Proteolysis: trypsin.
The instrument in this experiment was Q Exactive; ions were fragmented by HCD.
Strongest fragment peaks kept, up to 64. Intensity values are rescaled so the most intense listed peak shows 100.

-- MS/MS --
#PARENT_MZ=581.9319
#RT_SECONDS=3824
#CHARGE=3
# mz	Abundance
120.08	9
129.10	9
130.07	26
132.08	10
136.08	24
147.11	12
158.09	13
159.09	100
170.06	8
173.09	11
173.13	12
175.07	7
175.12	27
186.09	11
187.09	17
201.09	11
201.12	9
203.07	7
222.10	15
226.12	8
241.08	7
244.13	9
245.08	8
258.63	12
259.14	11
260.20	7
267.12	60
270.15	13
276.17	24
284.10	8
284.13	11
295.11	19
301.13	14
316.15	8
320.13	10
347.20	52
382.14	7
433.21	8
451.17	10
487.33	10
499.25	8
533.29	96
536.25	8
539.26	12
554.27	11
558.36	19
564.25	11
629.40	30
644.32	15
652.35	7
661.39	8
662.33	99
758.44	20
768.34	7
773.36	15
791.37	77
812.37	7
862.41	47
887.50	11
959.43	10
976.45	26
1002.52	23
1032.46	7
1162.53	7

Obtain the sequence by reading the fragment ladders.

Precursor at m/z 581.9319 and 3+, hence neutral mass 1742.774 Da.

In the y series, reading runs from the C-terminus and begins at water plus a proton (19.018):
y1 175.12: +156.10 = R
y2 276.17: +101.05 = T
y3 347.20: +71.03 = A
y4 533.29: +186.09 = W
y5 662.33: +129.04 = E
y6 791.37: +129.04 = E
y7 862.41: +71.04 = A
y8 976.45: +114.04 = N
y9 1162.53: +186.08 = W
From the end of the y ladder to the whole peptide (MH+): 581.25 = residues left unassigned

b ions, from the N-terminus, starting at a proton (1.007):
b2 295.11: +294.10 = maybe F + M(+15.99), or M + Y; order not shown
b3 382.14: +87.03 = S
b? 768.34: +386.20 = residues left unassigned

Joining the ladders at b 382.14 and y 1162.53: 200.12 = maybe L/I + S, or T + V; order not shown

Putting the steps together: <gap 294.10>S<gap 200.12>WNAEEWATR. This is not a full sequence.

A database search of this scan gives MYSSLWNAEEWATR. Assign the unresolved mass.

294.10 = MY (calculated 294.104)
200.12 = SL (calculated 200.116)
Its calculated mass is 1742.772 Da, and the precursor gives 1742.774.

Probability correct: 99%
Fragment assignments:
imm. W 159.09
y5 662.33
y4 533.29
y6 791.37
a2 267.12
y3 347.20
y7 862.41
y1 175.12
y8 976.45
y2 276.17
imm. Y 136.08
b2 295.11
y6-18 773.36
y5-18 644.32
internal WN 301.13
y1-17 158.09
internal SL-28 173.13
y4-17^2 258.63
internal NA 186.09
internal AE 201.09
y2-17 259.14
b5-18 564.25
internal AT 173.09
b4-18 451.17
y8-17 959.43
internal SL 201.12
b6 768.34
internal SS 175.07
b3 382.14
y9 1162.53